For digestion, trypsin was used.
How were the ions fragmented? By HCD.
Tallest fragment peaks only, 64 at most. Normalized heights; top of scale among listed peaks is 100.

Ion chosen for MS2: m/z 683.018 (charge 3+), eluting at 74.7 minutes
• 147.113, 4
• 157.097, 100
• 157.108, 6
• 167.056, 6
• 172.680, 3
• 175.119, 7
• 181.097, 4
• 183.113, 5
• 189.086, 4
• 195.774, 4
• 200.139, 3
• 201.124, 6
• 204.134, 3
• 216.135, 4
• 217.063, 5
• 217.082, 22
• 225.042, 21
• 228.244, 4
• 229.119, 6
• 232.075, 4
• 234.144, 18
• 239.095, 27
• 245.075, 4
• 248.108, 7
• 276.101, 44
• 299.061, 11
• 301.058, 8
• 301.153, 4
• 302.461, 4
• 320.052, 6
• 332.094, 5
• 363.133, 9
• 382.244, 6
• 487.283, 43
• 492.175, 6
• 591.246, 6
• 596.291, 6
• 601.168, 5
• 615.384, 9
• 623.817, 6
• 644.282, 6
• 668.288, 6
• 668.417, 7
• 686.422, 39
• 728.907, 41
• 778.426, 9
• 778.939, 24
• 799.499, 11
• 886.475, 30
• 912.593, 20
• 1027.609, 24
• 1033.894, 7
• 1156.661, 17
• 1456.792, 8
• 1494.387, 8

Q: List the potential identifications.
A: {"(carb)-TMSEVGGSVEDLIAKGPVSK": "99%"}

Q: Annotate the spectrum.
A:
y1 147.11
VG internal 157.10
SE-CO internal 189.09
AK internal 200.14
EV-CO internal 201.12
y2-H2O 216.14
SE internal 217.08
EV internal 229.12
y2 234.14
ED internal 245.08
a2 248.11
b2 276.10
b3 363.13
KGPV internal 382.24
y5 487.28
b4 492.18
b5 591.25
y6 615.38
y7-H2O 668.42
y7 686.42
y15^2+ 728.91
y16^2+ 778.43
y8 799.50
y18^2+ 886.48
y9 912.59
y10 1027.61
y11 1156.66
y15 1456.79

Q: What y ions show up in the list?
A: y1, y2, y5, y6, y7, y8, y9, y10, y11, y15, y16 and y18.